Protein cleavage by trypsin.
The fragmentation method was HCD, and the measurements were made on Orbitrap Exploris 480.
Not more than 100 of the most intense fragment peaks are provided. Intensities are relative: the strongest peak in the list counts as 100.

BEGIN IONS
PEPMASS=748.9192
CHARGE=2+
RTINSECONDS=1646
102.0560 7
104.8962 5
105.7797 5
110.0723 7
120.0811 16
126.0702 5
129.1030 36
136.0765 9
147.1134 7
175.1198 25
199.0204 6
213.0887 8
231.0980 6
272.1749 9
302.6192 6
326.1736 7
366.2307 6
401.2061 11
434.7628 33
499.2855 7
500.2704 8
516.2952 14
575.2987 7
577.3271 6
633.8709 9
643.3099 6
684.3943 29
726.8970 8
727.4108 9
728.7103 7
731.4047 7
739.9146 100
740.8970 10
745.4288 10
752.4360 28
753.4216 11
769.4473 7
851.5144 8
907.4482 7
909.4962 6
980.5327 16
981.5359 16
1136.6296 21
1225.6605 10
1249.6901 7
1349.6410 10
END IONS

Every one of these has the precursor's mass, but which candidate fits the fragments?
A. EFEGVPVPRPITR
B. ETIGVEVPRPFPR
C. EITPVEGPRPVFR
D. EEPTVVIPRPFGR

Candidate B: ETIGVEVPRPFPR.

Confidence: near certain
Labelled peaks: 102.06 a1 | 120.08 immonium F | 175.12 y1 | 213.09 b2-H2O | 231.10 b2 | 272.17 y2 | 326.17 b3-H2O | 401.21 b4 | 434.76 y7++ | 499.29 y8++ | 500.27 b5 | 516.30 y4 | 577.33 y10++ | 633.87 y11++ | 684.39 y12++ | 739.91 p-H2O++ | 769.45 y6 | 980.53 y8-NH3 | 981.54 b9 | 1136.63 y10-NH3 | 1225.66 b11 | 1249.69 y11-NH3